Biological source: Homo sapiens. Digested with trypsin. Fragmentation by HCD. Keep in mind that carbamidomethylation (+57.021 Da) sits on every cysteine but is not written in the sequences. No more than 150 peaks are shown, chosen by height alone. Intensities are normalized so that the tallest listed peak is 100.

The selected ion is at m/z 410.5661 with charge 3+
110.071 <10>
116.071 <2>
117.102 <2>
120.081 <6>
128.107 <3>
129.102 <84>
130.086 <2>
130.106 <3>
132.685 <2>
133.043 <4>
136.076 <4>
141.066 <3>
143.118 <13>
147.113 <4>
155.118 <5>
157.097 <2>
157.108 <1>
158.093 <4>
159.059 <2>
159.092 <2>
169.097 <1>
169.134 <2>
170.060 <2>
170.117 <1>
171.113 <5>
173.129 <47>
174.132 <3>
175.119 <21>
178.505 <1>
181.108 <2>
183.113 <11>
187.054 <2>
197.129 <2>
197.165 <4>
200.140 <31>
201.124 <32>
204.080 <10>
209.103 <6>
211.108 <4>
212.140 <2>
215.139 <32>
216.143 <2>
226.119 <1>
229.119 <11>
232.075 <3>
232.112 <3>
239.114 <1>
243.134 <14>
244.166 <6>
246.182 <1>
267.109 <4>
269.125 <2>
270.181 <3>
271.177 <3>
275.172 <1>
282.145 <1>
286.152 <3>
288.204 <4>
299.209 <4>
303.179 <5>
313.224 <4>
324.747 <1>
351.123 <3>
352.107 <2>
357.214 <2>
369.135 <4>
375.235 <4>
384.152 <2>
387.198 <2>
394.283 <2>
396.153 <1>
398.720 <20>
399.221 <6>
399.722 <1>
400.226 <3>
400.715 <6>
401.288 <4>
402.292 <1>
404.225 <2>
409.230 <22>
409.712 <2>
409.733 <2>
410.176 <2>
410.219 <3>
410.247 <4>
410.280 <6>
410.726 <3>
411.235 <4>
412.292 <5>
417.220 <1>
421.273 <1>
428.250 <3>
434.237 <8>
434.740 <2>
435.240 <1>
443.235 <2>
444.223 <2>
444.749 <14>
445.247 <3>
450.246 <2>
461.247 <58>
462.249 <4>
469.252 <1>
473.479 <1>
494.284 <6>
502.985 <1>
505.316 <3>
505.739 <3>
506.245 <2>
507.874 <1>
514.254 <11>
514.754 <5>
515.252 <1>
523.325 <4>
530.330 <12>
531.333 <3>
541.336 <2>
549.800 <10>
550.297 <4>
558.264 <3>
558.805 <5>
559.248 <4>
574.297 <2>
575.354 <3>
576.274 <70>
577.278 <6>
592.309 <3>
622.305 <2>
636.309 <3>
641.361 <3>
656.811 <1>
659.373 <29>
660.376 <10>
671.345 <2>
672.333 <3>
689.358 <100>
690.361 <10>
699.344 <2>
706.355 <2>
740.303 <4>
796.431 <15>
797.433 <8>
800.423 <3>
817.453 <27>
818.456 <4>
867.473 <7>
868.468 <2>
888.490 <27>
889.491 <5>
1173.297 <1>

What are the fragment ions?
ion	m/z
VA-28 internal	143.118
y1-18	157.108
y1-17	158.093
VA internal	171.113
y1	175.119
AK internal	200.140
EV-28 internal	201.124
EV-18 internal	211.108
a2	215.139
a2 13C	216.143
EV internal	229.119
b2	243.134
y2-17	286.152
VAK internal	299.209
y2	303.179
AKL internal	313.224
KLD internal	357.214
y3-17	387.198
y7-17^2+	400.715
y3	404.225
VAKL internal	412.292
EVAK internal	428.250
y4-18	443.235
y4-17	444.223
y8^2+	444.749
y8^2+ 13C	445.247
y4	461.247
y4 13C	462.249
y9^2+	494.284
b5-18	523.325
b5	541.336
y10-18^2+	549.800
y10-18^2+ 13C	550.297
y5-18	558.264
y10^2+	558.805
y5-17	559.248
y5	576.274
y5 13C	577.278
y6-18	671.345
y6-17	672.333
y6	689.358
y6 13C	690.361
y7-17	800.423
y7	817.453
y7 13C	818.456
y8	888.490
y8 13C	889.491

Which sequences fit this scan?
{"IEVAKLDGTQR": 0.99}

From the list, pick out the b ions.
b2 and b5.